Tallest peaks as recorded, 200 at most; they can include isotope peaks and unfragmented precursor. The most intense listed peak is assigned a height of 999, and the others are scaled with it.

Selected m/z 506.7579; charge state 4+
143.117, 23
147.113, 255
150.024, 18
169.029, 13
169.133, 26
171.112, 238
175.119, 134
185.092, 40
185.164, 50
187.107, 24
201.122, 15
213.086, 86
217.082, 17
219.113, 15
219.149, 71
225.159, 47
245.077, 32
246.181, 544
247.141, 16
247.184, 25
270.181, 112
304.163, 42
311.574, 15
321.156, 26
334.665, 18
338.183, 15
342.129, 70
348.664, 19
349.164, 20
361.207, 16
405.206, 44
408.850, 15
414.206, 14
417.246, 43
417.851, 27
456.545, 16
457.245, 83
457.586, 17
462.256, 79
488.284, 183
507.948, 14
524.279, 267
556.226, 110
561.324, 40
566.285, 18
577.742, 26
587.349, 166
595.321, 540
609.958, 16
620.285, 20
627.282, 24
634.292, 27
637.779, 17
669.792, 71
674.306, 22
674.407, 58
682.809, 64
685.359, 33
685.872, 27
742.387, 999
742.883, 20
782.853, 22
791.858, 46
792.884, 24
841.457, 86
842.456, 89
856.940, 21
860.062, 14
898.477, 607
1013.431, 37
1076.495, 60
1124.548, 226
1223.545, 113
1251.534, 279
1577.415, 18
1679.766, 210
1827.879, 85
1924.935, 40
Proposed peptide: VPDEVDWRDTHLVTDVK
Probability: 98%
Other possibilities: nothing close
Modifications: none | Formula: C89H138N24O30 | Calculated mass: 2023.0011 Da | Precursor mass error: +0.7 ppm | Intensity explained: 18% | Backbone bonds with an ion: 10 of 16 | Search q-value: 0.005 | From protein: Cathepsin L-like (cpl-1, O45734) | Residues: 120-136 | Organism: Caenorhabditis elegans | Neutral mass: 2023.002 Da | Residues whose order the peaks leave open: E4-D6, W7-H11
What each peak is:
| m/z | ion |
|---|---|
| 147.113 | y1+ +K |
| 246.181 | y2+ +V |
| 361.207 | y3+ +D |
| 462.256 | y4+ +T |
| 561.324 | y5+ +V |
| 674.407 | y6+ +L |
| 685.359 | y11++ |
| 457.245 | y11+++ |
| 856.940 | y14++ +EVD |
| 1827.879 | y15+ +D |
| 1924.935 | y16+ +P |
| 169.133 | a2+ |
| 247.184 | y2+ iso1 |

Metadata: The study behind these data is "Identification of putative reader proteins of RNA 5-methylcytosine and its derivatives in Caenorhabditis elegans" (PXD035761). The sample originates from Caenorhabditis elegans. Conditions of this sample: material: whole worm lysate, RNA bait pulldown; time: gravid adult; medium: NGM plates with E. coli HB101. Peptides were produced with trypsin as the protease. Instrument used: Q Exactive. Peaks come from MaxQuant's processed lists, in which most multiply charged fragments are given as 1+.